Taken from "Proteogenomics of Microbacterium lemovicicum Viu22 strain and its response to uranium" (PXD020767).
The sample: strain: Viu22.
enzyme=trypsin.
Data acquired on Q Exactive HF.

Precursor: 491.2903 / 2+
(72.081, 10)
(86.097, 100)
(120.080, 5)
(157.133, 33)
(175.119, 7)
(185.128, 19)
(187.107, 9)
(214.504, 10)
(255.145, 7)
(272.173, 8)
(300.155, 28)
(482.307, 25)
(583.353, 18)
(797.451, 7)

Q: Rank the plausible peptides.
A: LADVTPIPR 99%

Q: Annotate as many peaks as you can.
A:
175.12 → y1+ +R
272.17 → y2+ +P
482.31 → y4+ +PI
583.35 → y5+ +T
797.45 → y7+ +DV
185.13 → b2+ +LA
300.16 → b3+ +D
255.15 → y2-NH3+
157.13 → a2+
72.08 → Imm-V
86.10 → Imm-L/I

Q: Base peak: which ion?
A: The peak at m/z 86.097 is the ion Imm-L/I, which here means the immonium ion of leucine or isoleucine.

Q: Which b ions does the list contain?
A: b2 and b3.